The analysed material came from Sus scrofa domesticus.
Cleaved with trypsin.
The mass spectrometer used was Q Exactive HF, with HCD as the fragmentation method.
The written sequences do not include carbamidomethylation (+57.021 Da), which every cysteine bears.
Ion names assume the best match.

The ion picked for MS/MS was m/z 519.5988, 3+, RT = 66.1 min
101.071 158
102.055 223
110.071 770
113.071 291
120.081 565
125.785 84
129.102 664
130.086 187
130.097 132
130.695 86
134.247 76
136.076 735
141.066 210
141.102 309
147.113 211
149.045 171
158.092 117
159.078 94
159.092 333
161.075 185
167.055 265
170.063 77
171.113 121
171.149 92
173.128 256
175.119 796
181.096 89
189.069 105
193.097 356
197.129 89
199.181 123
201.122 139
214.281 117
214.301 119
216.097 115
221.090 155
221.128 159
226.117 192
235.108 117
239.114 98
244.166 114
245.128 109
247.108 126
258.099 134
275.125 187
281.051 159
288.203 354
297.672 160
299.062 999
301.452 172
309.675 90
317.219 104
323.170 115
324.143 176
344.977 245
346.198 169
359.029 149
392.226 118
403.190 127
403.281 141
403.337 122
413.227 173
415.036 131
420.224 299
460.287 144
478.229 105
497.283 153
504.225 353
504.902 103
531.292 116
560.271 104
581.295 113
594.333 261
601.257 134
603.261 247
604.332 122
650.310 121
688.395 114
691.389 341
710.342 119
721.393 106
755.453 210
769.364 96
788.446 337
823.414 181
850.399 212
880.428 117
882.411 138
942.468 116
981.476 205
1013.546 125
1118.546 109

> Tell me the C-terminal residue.
Arginine (R).

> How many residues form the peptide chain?
A total of 15 residues.

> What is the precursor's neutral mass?
Neutral mass = 3 × (m/z − 1.00728) = 1555.775 Da.

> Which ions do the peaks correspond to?
175.119 -> y1 | 136.076 -> immonium Y | 193.097 -> a2 | 691.389 -> y6 | 788.446 -> y7 | 420.224 -> int(PPPQ) | 594.333 -> y5 | 102.055 -> immonium E | 226.117 -> int(GPA) | 346.198 -> y6^2 | 297.672 -> y5^2 | 101.071 -> immonium Q | 221.090 -> b2 | 497.283 -> y4 | 601.257 -> b6 | 1013.546 -> y10 | 604.332 -> y12^2 | 158.092 -> y1-NH3 | 323.170 -> int(PPQ) | 769.364 -> b8

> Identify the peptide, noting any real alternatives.
GYEPPGPAPPPPPQR, 99%

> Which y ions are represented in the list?
y1, y4, y5, y6, y7, y10 and y12.

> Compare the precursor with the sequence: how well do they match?
theoretical_mz=519.6001; error=-2.4 ppm.

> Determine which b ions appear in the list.
b2, b6 and b8.